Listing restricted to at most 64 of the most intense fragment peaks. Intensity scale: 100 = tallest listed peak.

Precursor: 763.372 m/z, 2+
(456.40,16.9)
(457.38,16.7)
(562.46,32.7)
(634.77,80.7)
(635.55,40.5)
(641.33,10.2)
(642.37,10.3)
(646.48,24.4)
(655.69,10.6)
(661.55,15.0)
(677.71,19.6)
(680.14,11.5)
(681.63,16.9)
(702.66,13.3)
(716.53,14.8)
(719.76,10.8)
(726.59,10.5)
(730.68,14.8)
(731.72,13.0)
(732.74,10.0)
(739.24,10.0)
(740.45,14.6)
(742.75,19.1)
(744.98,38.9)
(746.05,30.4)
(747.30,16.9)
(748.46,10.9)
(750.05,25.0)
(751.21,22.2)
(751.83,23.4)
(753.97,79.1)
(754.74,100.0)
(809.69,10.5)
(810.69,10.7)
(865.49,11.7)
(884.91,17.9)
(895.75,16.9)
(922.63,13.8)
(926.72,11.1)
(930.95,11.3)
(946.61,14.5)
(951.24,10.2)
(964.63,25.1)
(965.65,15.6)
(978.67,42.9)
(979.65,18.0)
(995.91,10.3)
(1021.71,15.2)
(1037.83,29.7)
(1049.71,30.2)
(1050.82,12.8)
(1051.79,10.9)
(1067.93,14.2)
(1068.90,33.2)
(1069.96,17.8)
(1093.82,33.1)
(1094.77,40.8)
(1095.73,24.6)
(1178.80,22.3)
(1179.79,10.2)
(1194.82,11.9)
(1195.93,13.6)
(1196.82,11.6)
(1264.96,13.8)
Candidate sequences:
1. SFLEAGM[Oxidation]IVGGWDK: near certain
Chemical formula: C69H104N16O21S | Share of listed intensity explained: 29% | Bond coverage: 7 of 13 | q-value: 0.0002 | Observed mass: 1524.729 Da | Order taken from the database: S1-F2, G6-I8, G11-K14
Fragment ions:
m/z 562.46: y5
m/z 646.48: y12++
m/z 661.55: y6
m/z 754.74: precursor-H2O++
m/z 865.49: b8
m/z 946.61: b9-H2O
m/z 964.63: b9
m/z 965.65: b9 13C
m/z 978.67: y9
m/z 979.65: y9 13C
m/z 1021.71: b10
m/z 1049.71: y10
m/z 1050.82: y10 13C
m/z 1178.80: y11
m/z 1179.79: y11 13C

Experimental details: Sample origin: Selaginella moellendorffii. Experimental condition: run type: fraction series; material: green tissue; extract: native protein extract, size exclusion chromatography; fraction: SEC fraction 06. The peptides result from digestion with trypsin. Measurements were performed with Orbitrap Fusion Lumos as the instrument. MS2 resolution: low (0.5 m/z tolerance).